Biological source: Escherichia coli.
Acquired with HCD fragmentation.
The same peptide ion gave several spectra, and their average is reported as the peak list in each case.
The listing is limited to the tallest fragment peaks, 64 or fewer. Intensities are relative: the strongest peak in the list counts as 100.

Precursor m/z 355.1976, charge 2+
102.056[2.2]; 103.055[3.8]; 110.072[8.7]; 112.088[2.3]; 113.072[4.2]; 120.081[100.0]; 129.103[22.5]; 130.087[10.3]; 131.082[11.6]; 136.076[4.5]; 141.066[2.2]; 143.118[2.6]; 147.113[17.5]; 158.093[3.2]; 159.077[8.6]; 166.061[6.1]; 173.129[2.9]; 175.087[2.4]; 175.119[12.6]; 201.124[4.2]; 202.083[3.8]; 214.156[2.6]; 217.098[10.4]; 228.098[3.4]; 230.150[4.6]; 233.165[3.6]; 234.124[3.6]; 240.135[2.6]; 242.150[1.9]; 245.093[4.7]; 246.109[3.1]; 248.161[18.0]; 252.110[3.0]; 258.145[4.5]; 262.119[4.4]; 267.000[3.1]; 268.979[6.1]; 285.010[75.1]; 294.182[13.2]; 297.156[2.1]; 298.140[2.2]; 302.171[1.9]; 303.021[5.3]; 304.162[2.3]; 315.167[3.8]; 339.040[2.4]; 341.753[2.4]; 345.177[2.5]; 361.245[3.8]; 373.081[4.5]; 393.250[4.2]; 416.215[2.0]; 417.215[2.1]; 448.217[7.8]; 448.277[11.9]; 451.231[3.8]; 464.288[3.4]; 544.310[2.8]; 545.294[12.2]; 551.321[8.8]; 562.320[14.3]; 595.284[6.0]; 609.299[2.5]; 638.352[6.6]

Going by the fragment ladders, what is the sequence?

Neutral precursor mass: 708.381 Da, from m/z 355.1976 at charge 2+.

From the C-terminus, the y series, with water plus one proton (19.018) as its origin:
y1 147.113: +128.095 = K
y2 294.182: +147.069 = F
y3 393.250: +99.068 = V
y4 464.288: +71.038 = A
y5 551.321: +87.033 = S
y6 638.352: +87.031 = S
From the last y ion to the whole peptide (MH+): 71.04 = A

In the b series, reading runs from the N-terminus and begins at a proton (1.007):
b2 159.077: +158.070 = a gap consistent with A + S, or G + T
b3 246.109: +87.032 = S
b5 416.215: +170.106 = a gap consistent with A + V, or G + L/I
Step from the last b ion to MH+ less water: 275.16 = a gap consistent with F + K

The match is the peptide ASSAVFK. Its calculated mass is 708.381 Da.

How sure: 99%
Peaks accounted for:
m/z 120.081: imm. F
m/z 129.103: y1-H2O
m/z 130.087: y1-NH3
m/z 131.082: a2
m/z 141.066: b2-H2O
m/z 147.113: y1
m/z 159.077: b2
m/z 228.098: b3-H2O
m/z 240.135: internal SAV-H2O
m/z 246.109: b3
m/z 258.145: internal SAV
m/z 294.182: y2
m/z 345.177: internal SSAV
m/z 393.250: y3
m/z 416.215: b5
m/z 464.288: y4
m/z 551.321: y5
m/z 638.352: y6